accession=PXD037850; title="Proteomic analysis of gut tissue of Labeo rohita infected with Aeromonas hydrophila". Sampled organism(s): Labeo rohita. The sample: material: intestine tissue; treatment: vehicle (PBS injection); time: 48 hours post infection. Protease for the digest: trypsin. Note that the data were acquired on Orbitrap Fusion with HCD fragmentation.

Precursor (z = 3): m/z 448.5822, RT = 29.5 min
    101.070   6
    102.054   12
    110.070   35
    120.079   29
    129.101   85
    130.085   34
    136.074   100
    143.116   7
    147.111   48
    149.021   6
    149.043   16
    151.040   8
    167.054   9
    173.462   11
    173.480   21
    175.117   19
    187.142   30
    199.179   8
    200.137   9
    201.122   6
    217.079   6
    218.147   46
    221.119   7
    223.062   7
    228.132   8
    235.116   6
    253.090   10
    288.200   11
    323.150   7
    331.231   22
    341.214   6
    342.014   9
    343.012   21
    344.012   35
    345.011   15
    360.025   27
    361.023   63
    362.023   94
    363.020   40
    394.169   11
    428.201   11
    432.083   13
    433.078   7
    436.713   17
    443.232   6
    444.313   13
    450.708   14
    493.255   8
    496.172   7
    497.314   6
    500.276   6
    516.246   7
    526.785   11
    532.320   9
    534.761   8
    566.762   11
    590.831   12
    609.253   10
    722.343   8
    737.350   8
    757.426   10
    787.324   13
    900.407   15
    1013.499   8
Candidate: YKDHENIIIAK
Posterior probability: 0.99
Theoretical neutral mass: 1342.7245 Da
Bonds covered: 7 of 10
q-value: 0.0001
Source protein: Protein disulfide-isomerase (H4Q32_005533, A0ABQ8N100)
Protein's organism: Labeo rohita
Ions assigned: y1 +K (147.111) | y2 +A (218.147) | y3 +I (331.231) | y4 +I (444.313) | y9^2+ (526.785) | y10^2+ +K (590.831) | b6 (787.324) | b6^2+ (394.169) | b7 +I (900.407) | b7^2+ (450.708) | b8 +I (1013.499) | y1-H2O (129.101) | y1-NH3 (130.085) | y2-H2O (200.137) | y2-NH3 (201.122) | int. NII (341.214) | int. DHEN (496.172) | Imm-E (102.054) | Imm-H (110.070) | Imm-Y (136.074)